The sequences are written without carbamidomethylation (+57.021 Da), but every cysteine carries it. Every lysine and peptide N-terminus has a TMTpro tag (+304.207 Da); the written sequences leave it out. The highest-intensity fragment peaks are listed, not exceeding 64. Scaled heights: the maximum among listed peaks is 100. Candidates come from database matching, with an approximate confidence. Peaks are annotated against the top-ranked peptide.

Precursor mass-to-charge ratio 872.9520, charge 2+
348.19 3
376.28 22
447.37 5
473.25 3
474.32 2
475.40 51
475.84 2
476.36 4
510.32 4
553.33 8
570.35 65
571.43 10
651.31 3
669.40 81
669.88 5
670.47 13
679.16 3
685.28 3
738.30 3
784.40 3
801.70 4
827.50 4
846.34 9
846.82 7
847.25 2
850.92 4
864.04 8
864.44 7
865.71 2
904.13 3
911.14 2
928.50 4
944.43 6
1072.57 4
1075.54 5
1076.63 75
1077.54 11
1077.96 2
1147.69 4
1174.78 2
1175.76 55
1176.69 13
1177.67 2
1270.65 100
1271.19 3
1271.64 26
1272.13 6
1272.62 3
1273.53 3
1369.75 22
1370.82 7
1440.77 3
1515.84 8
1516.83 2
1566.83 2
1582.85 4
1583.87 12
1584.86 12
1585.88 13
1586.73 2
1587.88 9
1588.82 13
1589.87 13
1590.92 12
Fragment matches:
376.28 y3 or b1
447.37 a2
473.25 y4
475.40 b2
553.33 y5-NH3
570.35 y5
571.43 y5 isotope
669.40 y6
864.04 p-H2O++
1072.57 y9
1076.63 b7
1077.54 b7 isotope
1147.69 a8
1175.76 b8
1176.69 b8 isotope
1270.65 y11
1369.75 y12 or b10
Call: AVPTQCDVPPNSR (very high)
Chemical formula: C67[13C]7H122N20[15N]2O24S; Calculated monoisotopic mass: 1743.8899 Da; Error: -0.2 ppm; Cleavages seen: 5 of 12; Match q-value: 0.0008; Taxon: Macaca mulatta; Measured neutral mass: 1743.889 Da; Residues whose order the peaks leave open: A1-V2, P3-T4, Q5-D7, P10-R13

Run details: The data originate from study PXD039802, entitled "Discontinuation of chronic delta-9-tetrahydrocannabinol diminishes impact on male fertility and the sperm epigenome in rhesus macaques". The sample was prepared from Macaca mulatta. Sample conditions: run type: fraction series; material: seminal fluid; mixed conditions: pre-THC, moderate THC, heavy THC and post-discontinuation samples plus pooled reference. Proteins were cut into peptides with trypsin. The instrument in this experiment was Orbitrap Fusion. Fragment m/z values are accurate only to about 0.5.